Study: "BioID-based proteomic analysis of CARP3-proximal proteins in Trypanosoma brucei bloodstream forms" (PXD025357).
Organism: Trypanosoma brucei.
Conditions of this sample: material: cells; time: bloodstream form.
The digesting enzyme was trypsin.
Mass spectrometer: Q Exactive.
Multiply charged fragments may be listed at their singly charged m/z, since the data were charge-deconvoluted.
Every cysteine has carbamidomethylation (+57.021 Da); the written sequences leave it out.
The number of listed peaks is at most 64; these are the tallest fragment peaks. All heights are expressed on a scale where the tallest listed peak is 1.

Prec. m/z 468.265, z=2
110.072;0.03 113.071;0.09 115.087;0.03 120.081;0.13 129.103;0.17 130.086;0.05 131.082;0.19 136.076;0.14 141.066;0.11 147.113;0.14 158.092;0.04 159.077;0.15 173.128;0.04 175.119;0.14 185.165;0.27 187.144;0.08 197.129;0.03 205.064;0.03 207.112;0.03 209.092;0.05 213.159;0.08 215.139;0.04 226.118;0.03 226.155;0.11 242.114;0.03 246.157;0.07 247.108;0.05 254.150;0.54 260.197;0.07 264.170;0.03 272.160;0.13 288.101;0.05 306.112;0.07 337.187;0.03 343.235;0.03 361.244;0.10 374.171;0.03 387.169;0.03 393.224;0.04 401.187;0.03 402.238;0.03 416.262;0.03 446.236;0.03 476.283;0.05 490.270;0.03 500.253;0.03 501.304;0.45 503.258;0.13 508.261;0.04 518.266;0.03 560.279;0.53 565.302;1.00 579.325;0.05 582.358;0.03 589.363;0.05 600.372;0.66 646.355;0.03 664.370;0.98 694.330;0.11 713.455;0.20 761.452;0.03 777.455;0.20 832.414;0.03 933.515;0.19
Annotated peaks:
- y1, 147.113
- y2, 260.197
- y3, 361.244
- y5, 565.302
- y6, 664.370
- y7, 777.455
- b2, 159.077
- b3, 272.160
- y1-H2O, 129.103
- y1-NH3, 130.086
- y3-H2O, 343.235
- y4-H2O, 490.270
- y5-CH4SO, 501.304
- y6-CH4SO, 600.372
- y6-H2O, 646.355
- y7-CH4SO, 713.455
- b2-H2O, 141.066
- b3-H2O, 254.150
- a2, 131.082
- internal IV-CO, 185.165
- internal TI-CO, 187.144
- internal TI-H2O, 197.129
- internal GM[+15.9949], 205.064
- internal IV, 213.159
- internal TI, 215.139
- internal GM[+15.9949]T-H2O, 288.101
- internal GM[+15.9949]T, 306.112
ID: GTIVGM[+15.9949]TLK
Est. probability: 0.99
Modifications: oxidation on M6; Explained intensity: 69%; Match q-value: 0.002; Residues whose order the peaks leave open: G1-T2, G5-M6